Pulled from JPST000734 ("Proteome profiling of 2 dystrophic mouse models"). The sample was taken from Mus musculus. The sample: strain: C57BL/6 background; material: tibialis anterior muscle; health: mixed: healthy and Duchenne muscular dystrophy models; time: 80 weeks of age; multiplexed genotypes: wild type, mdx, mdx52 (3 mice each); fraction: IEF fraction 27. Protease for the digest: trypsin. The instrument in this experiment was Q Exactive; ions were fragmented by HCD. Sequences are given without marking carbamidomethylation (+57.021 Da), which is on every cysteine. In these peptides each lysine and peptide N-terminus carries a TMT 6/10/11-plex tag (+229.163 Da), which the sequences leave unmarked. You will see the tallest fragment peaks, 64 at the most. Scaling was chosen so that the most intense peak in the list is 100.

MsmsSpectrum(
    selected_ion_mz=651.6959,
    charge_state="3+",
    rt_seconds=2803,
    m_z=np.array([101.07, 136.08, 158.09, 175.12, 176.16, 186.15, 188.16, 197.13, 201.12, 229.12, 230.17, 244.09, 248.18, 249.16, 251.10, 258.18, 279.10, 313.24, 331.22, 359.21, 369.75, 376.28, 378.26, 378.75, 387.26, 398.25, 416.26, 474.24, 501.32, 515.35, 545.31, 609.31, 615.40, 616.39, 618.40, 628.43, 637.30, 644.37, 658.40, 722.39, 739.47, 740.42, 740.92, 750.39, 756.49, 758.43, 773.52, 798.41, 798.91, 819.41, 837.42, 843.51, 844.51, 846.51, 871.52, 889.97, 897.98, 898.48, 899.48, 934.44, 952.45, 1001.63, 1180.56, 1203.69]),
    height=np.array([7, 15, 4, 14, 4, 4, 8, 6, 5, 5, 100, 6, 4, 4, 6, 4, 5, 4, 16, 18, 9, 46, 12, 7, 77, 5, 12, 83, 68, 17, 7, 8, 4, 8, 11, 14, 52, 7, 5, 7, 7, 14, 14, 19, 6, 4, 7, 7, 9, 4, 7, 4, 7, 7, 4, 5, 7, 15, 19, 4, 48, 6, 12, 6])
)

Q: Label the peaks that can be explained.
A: y1 (376.28); y4 (773.52); y4++ (387.26); y6 (1001.63); y6++ (501.32); y8 (1203.69); y10++ (740.42); b1 (359.21); b2 (474.24); b3 (637.30); b4 (750.39); b5 (837.42); b6 (952.45); b8 (1180.56); y2-NH3 (515.35); y2-NH3++ (258.18); y3-NH3 (628.43); y4-NH3 (756.49); y4-NH3++ (378.75); y5-NH3 (871.52); b5-H2O (819.41); b6-H2O (934.44); a1 (331.22); a3 (609.31); a4 (722.39); int. IS (201.12); int. DL (229.12); int. DQ (244.09); int. DY-CO (251.10); int. DY (279.10); int. QLR (398.25); imm(Q) (101.07); imm(Y) (136.08); cleaved tag (230.17); y10++ M+1 (740.92)

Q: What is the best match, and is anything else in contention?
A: EDYISDLDQLRK 0.99

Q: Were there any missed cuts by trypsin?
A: 1, after R11.